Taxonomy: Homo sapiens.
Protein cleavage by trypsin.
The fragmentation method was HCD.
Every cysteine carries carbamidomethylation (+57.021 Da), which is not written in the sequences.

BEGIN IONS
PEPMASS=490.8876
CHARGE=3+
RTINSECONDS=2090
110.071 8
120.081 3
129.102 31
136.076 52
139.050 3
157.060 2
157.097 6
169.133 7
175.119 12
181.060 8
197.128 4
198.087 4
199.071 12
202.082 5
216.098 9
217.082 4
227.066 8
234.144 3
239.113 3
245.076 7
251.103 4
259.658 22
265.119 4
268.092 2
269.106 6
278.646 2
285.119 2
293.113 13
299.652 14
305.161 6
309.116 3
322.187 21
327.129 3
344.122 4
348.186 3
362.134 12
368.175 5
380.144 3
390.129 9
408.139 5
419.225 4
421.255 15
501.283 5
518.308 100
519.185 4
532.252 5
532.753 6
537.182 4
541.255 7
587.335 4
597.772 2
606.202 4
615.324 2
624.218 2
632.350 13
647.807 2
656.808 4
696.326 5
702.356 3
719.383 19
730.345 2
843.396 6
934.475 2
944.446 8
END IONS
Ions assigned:
175.119,y_1 +R
322.187,y_2 +F
421.255,y_3 +V
518.308,y_4 +P
259.658,y_4++
632.350,y_5 +N
719.383,y_6 +S
934.475,y_8 +SQ
245.076,b_2 +ED
408.139,b_3 +Y
537.182,b_4 +E
624.218,b_5 +S
305.161,y_2-NH3
501.283,y_4-NH3
615.324,y_5-NH3
702.356,y_6-NH3
227.066,b_2-H2O
390.129,b_3-H2O
606.202,b_5-H2O
217.082,a_2
380.144,a_3
169.133,PV-CO internal
197.128,PV internal
198.087,SQ-H2O internal
202.082,SN internal
216.098,SQ internal
265.119,YE-CO internal
293.113,YE internal
120.081,F immonium
136.076,Y immonium
Likeliest peptide: EDYESQSNPVFR, very strong, 99%
Mods: none
Monoisotopic mass: 1469.6423 Da
Matched intensity: 65%
Protein: Chloride channel CLIC-like protein 1 (CLCC1, Q96S66)
Residues: 87-98
Measured neutral mass: 1469.641 Da
Residues the ladder does not order: E1-D2